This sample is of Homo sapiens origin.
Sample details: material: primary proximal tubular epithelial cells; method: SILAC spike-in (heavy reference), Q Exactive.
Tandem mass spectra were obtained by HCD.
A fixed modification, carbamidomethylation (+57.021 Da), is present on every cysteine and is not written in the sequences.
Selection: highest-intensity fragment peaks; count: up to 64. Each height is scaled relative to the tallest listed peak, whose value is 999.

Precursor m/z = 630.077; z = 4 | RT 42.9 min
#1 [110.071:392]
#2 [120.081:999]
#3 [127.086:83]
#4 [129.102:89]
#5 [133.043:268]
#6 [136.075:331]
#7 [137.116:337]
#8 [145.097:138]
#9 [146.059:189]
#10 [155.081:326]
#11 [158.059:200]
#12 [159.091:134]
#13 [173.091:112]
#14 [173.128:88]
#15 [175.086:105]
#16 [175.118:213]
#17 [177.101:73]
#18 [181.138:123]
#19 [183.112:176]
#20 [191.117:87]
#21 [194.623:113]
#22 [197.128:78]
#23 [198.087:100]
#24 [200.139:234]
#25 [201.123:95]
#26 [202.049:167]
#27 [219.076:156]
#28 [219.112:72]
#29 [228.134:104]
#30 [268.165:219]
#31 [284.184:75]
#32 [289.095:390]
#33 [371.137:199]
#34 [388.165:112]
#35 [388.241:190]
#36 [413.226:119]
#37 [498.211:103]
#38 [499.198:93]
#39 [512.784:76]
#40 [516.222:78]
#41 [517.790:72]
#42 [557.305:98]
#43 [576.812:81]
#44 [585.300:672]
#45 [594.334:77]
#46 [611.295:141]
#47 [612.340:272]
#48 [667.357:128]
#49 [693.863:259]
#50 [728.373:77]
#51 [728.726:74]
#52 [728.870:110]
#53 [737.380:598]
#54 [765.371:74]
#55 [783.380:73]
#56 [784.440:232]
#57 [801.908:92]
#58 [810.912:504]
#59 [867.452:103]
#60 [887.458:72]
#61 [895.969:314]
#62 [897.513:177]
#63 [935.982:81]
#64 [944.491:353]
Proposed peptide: QVCQLPGLFSYAQHIASIDGRR selected as M+1
Est. probability: 90%
PTMs: only the fixed ones
Calculated monoisotopic mass: 2515.2754 Da
Share of listed intensity explained: 65%
Protein's organism: Homo sapiens
Measured neutral mass: 2516.279 Da (M+1 peak)
Order not shown by the fragments: Q1-V2, Y11-A12, H14-D19, G20-R21
Fragment ions: 175.118 y1; 388.241 y3; 194.623 y3^2; 512.784 y9^2; 576.812 y10^2; 693.863 y12^2; 737.380 y13^2; 810.912 y14^2; 867.452 y15^2; 895.969 y16^2; 944.491 y17^2; 228.134 b2; 388.165 b3; 516.222 b4; 783.380 b7; 728.373 y13-H2O^2; 728.870 y13-NH3^2; 801.908 y14-H2O^2; 887.458 y16-NH3^2; 935.982 y17-NH3^2; 371.137 b3-NH3; 498.211 b4-H2O; 499.198 b4-NH3; 611.295 b5-H2O; 765.371 b7-H2O; 200.139 a2; 127.086 int PG-CO; 155.081 int PG; 173.128 int SI-CO; 183.112 int SI-H2O; 201.123 int SI; 268.165 int LPG; 289.095 int CQ; 110.071 imm. H; 120.081 imm. F; 133.043 imm. C(cam); 136.075 imm. Y